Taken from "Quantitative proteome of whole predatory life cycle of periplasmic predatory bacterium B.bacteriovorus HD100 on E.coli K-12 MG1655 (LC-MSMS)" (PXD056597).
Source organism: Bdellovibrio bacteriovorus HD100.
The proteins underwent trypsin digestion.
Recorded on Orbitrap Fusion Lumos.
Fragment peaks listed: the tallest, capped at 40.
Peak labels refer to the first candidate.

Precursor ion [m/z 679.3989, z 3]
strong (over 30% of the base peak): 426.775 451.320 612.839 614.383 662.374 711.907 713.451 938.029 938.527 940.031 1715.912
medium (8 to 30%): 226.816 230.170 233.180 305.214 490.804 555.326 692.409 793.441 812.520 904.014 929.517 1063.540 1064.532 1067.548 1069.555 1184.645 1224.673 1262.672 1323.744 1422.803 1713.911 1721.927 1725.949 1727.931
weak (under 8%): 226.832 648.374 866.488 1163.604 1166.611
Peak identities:
y(1): 451.320
y(2): 614.383
y(3): 713.451
y(4): 812.520
y(7): 1184.645
b(2)²⁺: 426.775
b(3)²⁺: 490.804
b(4)²⁺: 555.326
b(5): 1224.673
b(5)²⁺: 612.839
b(6): 1323.744
b(6)²⁺: 662.374
b(7): 1422.803
b(7)²⁺: 711.907
b(8)²⁺: 793.441
intact tag: 305.214
Peptide matches:
* [TMTpro]-K[TMTpro]DQEDVVYK[TMTpro]	near certain, 99%
Elemental formula: C73[13C]21H153N15[15N]6O27; Monoisotopic mass: 2035.1771 Da; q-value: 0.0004; Source protein: Protein translocase subunit SecA (secA, Q6MR29); Protein's organism: Bdellovibrio bacteriovorus; Order not fixed by the main ion series: K1-D2